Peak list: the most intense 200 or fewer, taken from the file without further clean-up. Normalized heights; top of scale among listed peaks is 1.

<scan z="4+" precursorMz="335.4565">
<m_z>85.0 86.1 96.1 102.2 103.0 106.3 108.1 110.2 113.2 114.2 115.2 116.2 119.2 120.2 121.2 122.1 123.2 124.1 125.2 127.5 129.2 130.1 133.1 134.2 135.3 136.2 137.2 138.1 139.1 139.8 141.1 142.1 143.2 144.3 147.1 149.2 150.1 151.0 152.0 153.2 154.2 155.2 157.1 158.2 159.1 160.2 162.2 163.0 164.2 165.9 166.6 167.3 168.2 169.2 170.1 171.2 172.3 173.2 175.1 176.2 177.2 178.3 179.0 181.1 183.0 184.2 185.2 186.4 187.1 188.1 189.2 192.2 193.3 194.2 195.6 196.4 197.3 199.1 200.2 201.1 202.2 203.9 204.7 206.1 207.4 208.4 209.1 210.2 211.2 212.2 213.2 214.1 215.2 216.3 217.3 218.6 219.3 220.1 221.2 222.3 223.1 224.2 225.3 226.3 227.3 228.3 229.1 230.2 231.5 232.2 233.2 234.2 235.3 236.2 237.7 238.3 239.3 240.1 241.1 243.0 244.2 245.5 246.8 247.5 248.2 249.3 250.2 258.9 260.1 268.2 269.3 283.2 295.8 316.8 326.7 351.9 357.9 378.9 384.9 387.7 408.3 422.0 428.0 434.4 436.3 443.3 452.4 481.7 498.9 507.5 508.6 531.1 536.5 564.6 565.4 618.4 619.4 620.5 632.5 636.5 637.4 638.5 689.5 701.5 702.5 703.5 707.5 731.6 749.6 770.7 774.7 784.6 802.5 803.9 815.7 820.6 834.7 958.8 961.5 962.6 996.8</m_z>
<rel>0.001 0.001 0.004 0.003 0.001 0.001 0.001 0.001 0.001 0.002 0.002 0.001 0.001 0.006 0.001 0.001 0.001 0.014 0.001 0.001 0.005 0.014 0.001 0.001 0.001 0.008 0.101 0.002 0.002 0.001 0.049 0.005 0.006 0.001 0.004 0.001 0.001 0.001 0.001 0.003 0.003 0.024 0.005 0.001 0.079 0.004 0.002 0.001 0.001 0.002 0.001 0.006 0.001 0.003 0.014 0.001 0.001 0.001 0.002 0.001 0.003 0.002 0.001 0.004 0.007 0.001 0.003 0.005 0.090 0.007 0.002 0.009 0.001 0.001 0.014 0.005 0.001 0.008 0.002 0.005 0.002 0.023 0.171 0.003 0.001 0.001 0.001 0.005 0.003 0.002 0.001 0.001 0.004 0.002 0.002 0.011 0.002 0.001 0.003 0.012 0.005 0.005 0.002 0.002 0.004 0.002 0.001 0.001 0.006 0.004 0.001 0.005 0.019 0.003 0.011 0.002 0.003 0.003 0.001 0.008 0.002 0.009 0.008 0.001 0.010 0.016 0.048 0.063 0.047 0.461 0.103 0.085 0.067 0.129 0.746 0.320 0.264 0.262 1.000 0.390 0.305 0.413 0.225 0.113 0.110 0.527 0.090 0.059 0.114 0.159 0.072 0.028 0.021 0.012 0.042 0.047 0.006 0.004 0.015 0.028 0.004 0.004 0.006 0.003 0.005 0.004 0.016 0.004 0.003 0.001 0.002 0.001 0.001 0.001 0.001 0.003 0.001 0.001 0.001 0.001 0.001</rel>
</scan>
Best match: GEK[Label:13C(6)15N(2)]LEAAIK[Label:13C(6)15N(2)]DLK[Label:13C(6)15N(2)]
Match confidence: very strong
Modifications: a heavy SILAC label on K3, a heavy SILAC label on K9 and a heavy SILAC label on K12 | Elemental formula: C40[13C]18H103N9[15N]6O19 | Calculated mass: 1337.7981 Da | Mass error: -0.9 ppm | Cleavages seen: 9 of 11 | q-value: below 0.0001 | Source protein: Phosphoglycerate kinase (pgk, A6QF82) | Protein positions: 97-108 | Taxon: Staphylococcus aureus | Neutral mass: 1337.797 Da | Residues the ladder does not order: K3-L4, K9-D10
Identified fragments: 155.2 (y1) | 268.2 (y2) | 260.1 (y4^2+) | 316.8 (y5^2+) | 387.7 (y7^2+) | 258.9 (y7^3+) | 452.4 (y8^2+) | 384.9 (y10^3+) | 428.0 (y11^3+) | 187.1 (b2) | 436.3 (b4) | 565.4 (b5) | 283.2 (b5^2+) | 636.5 (b6) | 536.5 (b10^2+) | 357.9 (b10^3+) | 137.2 (y1-H2O) | 250.2 (y2-H2O) | 443.3 (y8-H2O^2+) | 618.4 (b6-H2O) | 159.1 (a2) | 408.3 (a4) | 351.9 (y6^2+ or b10-H2O^3+) | 378.9 (y7-H2O^2+ or y10-H2O^3+) | 619.4 (b6-H2O isotope) | 637.4 (b6 isotope)

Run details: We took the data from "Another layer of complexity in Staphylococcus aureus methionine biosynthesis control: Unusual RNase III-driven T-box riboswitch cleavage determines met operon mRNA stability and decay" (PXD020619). The sample is from Staphylococcus aureus subsp. aureus str. Newman. Experimental condition: strain: Newman; material: cells; medium: chemically defined medium without methionine; treatment: methionine addition after methionine deprivation; dose: 10 mM methionine. The digestion used trypsin. Fragments were measured at unit resolution, so match them within 0.5 m/z.